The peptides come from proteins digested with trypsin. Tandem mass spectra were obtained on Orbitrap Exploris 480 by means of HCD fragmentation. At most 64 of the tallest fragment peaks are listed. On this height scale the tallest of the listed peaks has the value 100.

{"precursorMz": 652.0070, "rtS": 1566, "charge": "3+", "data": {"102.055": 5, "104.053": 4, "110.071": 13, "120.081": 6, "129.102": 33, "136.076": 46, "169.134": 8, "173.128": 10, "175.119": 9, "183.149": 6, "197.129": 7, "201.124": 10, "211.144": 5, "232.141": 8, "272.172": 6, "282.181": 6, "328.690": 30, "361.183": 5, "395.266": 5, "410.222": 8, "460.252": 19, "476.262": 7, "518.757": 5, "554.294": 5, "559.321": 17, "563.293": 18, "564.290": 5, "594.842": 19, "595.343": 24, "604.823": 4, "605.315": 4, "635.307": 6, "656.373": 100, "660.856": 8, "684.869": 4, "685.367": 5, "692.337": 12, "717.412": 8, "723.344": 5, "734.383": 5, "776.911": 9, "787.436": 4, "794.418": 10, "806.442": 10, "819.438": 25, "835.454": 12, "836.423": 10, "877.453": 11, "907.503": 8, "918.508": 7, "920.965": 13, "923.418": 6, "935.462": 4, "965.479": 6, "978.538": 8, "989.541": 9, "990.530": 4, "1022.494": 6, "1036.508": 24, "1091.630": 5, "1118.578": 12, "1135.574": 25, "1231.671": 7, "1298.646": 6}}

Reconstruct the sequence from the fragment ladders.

The precursor is at m/z 652.0070, its charge is 3+, and its neutral mass is 1952.999 Da.

y fragments, read from the C-terminus, starting with one water and one proton (19.018):
y1 175.119: +156.101 = R
y2 232.141: +57.022 = G
y3 361.183: +129.042 = E
y4 460.252: +99.069 = V
y5 559.321: +99.069 = V
y6 656.373: +97.052 = P
y7 819.438: +163.065 = Y
y8 918.508: +99.070 = V
y9 989.541: +71.033 = A
y10 1118.578: +129.037 = E
y11 1231.671: +113.093 = L/I
From the final y ion to the full peptide (MH+): 722.34 = a gap of unknown composition

In the b series, reading runs from the N-terminus and begins at a proton (1.007):
b2 201.124: +200.117 = a gap that could be L/I + S, or T + V
b 723.344: +522.220 = a gap of unknown composition
b 836.423: +113.079 = L/I
b 965.479: +129.056 = E
b 1036.508: +71.029 = A
b 1135.574: +99.066 = V
b 1298.646: +163.072 = Y

Combined: [200.117 Da][522.220 Da]LEAVYPVVEGR. These steps give only the mass of each gap. L = Leu or Ile.

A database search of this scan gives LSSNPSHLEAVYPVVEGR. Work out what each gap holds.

The gap of 200.117 is LS, calculated 200.116.
The gap of 522.220 is SNPSH, calculated 522.219.
The peptide's calculated mass is 1952.996 Da.

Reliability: near certain
Peak labels:
175.119  y1
232.141  y2
361.183  y3
460.252  y4
559.321  y5
656.373  y6
328.690  y6^2+
819.438  y7
410.222  y7^2+
918.508  y8
989.541  y9
1118.578  y10
1231.671  y11
684.869  y12^2+
776.911  y14^2+
877.453  y16^2+
920.965  y17^2+
201.124  b2
723.344  b7
836.423  b8
965.479  b9
1036.508  b10
518.757  b10^2+
1135.574  b11
1298.646  b12
173.128  a2
169.134  internal-PV-CO
197.129  internal-PV
102.055  imm E
110.071  imm H
136.076  imm Y
685.367  y12^2+ M+1